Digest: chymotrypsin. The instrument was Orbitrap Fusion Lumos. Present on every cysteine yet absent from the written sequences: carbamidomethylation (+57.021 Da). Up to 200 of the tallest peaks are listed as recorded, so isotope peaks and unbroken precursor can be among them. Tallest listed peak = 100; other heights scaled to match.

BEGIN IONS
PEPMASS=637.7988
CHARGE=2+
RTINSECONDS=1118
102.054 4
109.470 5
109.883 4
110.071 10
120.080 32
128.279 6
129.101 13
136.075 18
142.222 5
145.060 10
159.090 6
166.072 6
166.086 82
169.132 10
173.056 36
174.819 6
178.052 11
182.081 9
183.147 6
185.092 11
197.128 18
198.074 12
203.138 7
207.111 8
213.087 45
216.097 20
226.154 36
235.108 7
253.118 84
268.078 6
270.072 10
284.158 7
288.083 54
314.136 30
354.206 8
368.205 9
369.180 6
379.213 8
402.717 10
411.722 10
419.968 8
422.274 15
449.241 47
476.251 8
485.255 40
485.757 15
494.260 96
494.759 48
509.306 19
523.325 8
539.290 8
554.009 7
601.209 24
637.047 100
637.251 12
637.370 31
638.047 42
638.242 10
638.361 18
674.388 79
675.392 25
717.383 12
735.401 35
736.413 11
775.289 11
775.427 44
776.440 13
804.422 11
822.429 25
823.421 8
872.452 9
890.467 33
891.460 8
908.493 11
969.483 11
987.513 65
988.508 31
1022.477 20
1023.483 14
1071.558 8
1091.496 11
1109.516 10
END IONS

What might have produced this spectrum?
1. DGDPDTPKPVSF (prob. 99%)

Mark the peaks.
immonium F (120.080); a2+ (145.060); y1+ (166.086); int. PV-CO (169.132); b2+ (173.056); int. DP-CO (185.092); int. PV (197.128); int. DP (213.087); int. PK (226.154); y2-H2O+ (235.108); y2+ (253.118); b3-H2O+ (270.072); int. PVS (284.158); b3+ (288.083); int. PDT (314.136); y7-H2O++ (379.213); int. PKPV (422.274); y4+ (449.241); y9-H2O++ (485.255); y9-H2O++ isotope (485.757); y9++ (494.260); y9++ isotope (494.759); int. PKPVS (509.306); b6+ (601.209); y6+ (674.388); y6+ isotope (675.392); y8-H2O+ (872.452); y8+ (890.467); y9+ (987.513); y9+ isotope (988.508); b10+ (1022.477); b10+ isotope (1023.483); b11-H2O+ (1091.496); b11+ (1109.516)

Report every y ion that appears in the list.
y1, y2, y4, y6, y8 and y9.

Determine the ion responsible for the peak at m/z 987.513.
The ion y9+ accounts for m/z 987.513: the last 9 residues (PDTPKPVSF), charge 1+.

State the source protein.
Cathelicidin antimicrobial peptide (CAMP, P49913), residues 68 to 79.

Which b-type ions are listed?
b2, b3, b6, b10 and b11.